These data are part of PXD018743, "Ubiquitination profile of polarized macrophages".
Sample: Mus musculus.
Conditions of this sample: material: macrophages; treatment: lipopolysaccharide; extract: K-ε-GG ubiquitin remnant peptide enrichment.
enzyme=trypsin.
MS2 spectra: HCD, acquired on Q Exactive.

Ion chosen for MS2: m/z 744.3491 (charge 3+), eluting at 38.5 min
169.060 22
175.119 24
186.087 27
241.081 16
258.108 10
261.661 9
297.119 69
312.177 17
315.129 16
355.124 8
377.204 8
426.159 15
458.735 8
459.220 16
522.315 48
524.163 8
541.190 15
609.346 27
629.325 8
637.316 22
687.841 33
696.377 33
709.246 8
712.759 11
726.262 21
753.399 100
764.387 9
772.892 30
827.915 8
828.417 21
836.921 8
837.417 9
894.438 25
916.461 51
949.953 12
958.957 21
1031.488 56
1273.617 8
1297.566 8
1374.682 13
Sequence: EGQEDQGLTK[GG]DYGSSPLHR (prob. 99%)
PTMs: a diglycine remnant of ubiquitin on K10
Formula: C92H143N29O36
Monoisotopic mass: 2230.0251 Da
Matched intensity: 93%
Bond coverage: 14 of 18
Protein: Polypyrimidine tract-binding protein 1 (Ptbp1, P17225)
Residues: 443-461
Organism: Mus musculus
Stretches of unproven order: E1-Q3, G7-L8, P16-L17
Marked peaks: b2-H2O 169.060, y1 175.119, internal GQ 186.087, internal QE 258.108, y4++ 261.661, b3-H2O 297.119, y2 312.177, b3 315.129, y7++ 377.204, b4-H2O 426.159, y8++ 458.735, internal TK[GG]D 459.220, y4 522.315, b5-H2O 541.190, y5 609.346, y10++ 637.316, y11++ 687.841, y6 696.377, b7-H2O 726.262, y7 753.399, y13-NH3++ 764.387, y13++ 772.892, y14-H2O++ 827.915, y14-NH3++ 828.417, y14++ 836.921, y14++ isotope 837.417, y15++ 894.438, y8 916.461, y16-H2O++ 949.953, y16++ 958.957, y9 1031.488, y10 1273.617, b11-H2O 1297.566, y11 1374.682